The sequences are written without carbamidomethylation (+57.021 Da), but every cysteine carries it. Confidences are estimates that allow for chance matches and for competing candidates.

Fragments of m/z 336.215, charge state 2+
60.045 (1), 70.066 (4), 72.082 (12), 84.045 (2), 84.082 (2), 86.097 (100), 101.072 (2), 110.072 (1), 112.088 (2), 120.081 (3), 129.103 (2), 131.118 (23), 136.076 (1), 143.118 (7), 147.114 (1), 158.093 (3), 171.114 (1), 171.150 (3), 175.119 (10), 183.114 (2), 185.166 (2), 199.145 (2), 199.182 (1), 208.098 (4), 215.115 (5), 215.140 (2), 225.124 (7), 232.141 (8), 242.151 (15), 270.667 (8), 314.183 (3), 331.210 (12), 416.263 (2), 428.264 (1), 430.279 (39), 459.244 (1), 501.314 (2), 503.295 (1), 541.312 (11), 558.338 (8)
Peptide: GLAGVVR [35%]; else GLGIGVR [20%]; else GLAVGVR [5%]
Neutral mass: 670.415 Da
Matched peaks, taking the likeliest candidate: immonium V (72.082), immonium L/I (86.097), immonium R-NH3 (112.088), a(2) (143.118), y(1)-NH3 (158.093), b(2) (171.114), internal VV-CO (171.150), y(1) (175.119), internal VV (199.145), b(3) (242.151), y(4) (430.279), y(5) (501.314)

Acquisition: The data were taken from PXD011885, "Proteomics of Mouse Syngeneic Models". The sample was prepared from Mus musculus. Conditions of this sample: strain: EL4; tumor type: T cell lymphoma; extract: membrane-enriched fraction. Cleaved with trypsin. How were the spectra acquired? On Q Exactive, using HCD.